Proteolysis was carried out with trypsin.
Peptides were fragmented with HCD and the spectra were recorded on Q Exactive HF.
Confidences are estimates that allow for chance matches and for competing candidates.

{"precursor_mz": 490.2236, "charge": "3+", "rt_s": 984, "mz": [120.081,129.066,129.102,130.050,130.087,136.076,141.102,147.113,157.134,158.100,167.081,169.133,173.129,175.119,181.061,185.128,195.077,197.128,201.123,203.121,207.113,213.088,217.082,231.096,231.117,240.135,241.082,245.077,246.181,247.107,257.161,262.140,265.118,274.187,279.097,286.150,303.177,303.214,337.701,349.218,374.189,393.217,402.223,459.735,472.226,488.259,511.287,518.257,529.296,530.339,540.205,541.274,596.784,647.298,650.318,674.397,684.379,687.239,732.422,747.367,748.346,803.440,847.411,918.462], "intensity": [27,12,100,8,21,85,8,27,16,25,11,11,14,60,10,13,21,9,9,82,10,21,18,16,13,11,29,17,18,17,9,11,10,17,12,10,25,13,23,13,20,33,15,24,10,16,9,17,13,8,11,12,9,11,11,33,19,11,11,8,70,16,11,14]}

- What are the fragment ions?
  175.119: y1+
303.214: y2+
530.339: y4+
674.397: y6+
337.701: y6++
803.440: y7+
402.223: y7++
918.462: y8+
459.735: y8++
541.274: y9++
257.161: y4-NH3++
393.217: y7-H2O++
596.784: y10-H2O++
241.082: b2-H2O+
231.096: a2+
136.076: imm. Y

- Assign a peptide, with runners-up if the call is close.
  EEEYDEGSNLKR
Reliability: 99%

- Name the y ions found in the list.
  y1, y2, y4, y6, y7, y8 and y9.